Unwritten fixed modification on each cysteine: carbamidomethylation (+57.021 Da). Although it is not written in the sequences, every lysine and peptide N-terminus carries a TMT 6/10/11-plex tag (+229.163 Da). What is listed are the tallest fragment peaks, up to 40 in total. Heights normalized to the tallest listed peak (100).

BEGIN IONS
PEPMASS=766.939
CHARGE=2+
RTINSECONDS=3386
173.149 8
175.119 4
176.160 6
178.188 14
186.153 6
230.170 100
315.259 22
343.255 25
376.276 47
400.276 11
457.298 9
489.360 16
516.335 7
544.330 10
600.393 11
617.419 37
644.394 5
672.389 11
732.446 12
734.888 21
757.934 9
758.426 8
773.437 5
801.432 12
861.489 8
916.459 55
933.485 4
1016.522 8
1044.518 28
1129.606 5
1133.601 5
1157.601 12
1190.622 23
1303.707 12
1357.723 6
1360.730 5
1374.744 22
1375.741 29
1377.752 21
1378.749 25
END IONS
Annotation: 230.170 is whole tag, 315.259 is a1, 343.255 is b1, 376.276 is y1, 400.276 is b2, 457.298 is b3, 489.360 is y2, 516.335 is a4, 544.330 is b4, 600.393 is y3-17, 617.419 is y3, 644.394 is a5, 672.389 is b5, 732.446 is y4, 757.934 is p-18(2+), 758.426 is p-17(2+), 773.437 is a6, 801.432 is b6, 861.489 is y5, 916.459 is b7, 1016.522 is a8, 1044.518 is b8, 1129.606 is a9, 1133.601 is y8, 1157.601 is b9, 1190.622 is y9
Candidate peptides:
1) LGGSQEDQIK (99%)
Modified residues: only the fixed ones | Elemental formula: C60[13C]8H115N15[15N]2O22 | Calculated mass: 1531.8612 Da | Explained intensity: 73% | Bonds covered: 9 of 9 | Organism: Homo sapiens | Observed mass: 1531.863 Da | Order not fixed by the main ion series: none

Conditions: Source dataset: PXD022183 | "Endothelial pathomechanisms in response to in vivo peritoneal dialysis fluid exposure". Taxonomy: Homo sapiens. The protein sample was treated with trypsin for digestion. Peptides were fragmented with HCD and the spectra were recorded on Q Exactive.